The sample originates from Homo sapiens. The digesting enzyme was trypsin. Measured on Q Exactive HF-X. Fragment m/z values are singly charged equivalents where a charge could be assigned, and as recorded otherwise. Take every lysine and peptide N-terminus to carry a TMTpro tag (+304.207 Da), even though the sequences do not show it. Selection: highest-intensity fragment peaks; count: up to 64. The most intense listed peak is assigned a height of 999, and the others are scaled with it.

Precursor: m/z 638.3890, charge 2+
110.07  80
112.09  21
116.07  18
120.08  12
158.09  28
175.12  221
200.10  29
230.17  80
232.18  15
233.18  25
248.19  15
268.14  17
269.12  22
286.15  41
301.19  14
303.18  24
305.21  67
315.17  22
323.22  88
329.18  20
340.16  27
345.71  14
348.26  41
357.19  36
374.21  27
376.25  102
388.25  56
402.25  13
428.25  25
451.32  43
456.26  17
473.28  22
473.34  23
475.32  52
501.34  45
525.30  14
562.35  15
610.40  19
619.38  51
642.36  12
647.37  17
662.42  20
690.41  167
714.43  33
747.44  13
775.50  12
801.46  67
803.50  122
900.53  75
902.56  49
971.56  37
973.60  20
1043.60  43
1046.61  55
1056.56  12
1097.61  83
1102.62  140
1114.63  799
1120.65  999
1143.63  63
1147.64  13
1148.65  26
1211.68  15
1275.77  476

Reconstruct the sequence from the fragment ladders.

The precursor has m/z 638.3890 and charge 2+, which gives a neutral mass of 1274.763 Da.

Here is the y series, read from the C-terminus and starting from water plus a proton (19.018):
y1 175.12: +156.10 = R
y2 303.18: +128.06 = Q
y3 374.21: +71.03 = A
y4 473.28: +99.07 = V
y ion 714.43: +241.15 = a mass that would fit L/I + Q
y ion 801.46: +87.03 = S
y ion 900.53: +99.07 = V
Intact peptide (MH+) less the final y ion: 375.24 = A with the terminal +304.21

b ions read from the N-terminal end; the starting point is a proton (1.007):
b1 376.25: +375.24 = A with the terminal +304.21
b2 475.32: +99.07 = V
b3 562.35: +87.03 = S
b4 619.38: +57.03 = G
b5 690.41: +71.03 = A
b6 803.50: +113.09 = L/I
b7 902.56: +99.06 = V
b8 973.60: +71.04 = A
From the final b ion to the whole peptide (MH+ minus water): 284.16 = a mass that would fit Q + R

matched_peptide = AVSGAIVAQR; calculated_mass = 1274.763 Da. The steps do not tell L from I, so the letters chosen there are not shown by the ladders.

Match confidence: 0.99
Annotation: imm(R-NH3) at 112.09, y1-NH3 at 158.09, y1 at 175.12, y2-NH3 at 286.15, y2 at 303.18, tag ion at 305.21, internal-VSGA at 315.17, internal-SGAI at 329.18, a1 at 348.26, y3-NH3 at 357.19, y3 at 374.21, b1 at 376.25, y4-NH3 at 456.26, y4 at 473.28, b2 at 475.32, b3 at 562.35, b4 at 619.38, a5 at 662.42, b5 at 690.41, y7 at 714.43, a6 at 775.50, y8 at 801.46, b6 at 803.50, y9 at 900.53, b7 at 902.56, b8 at 973.60, prec at 1275.77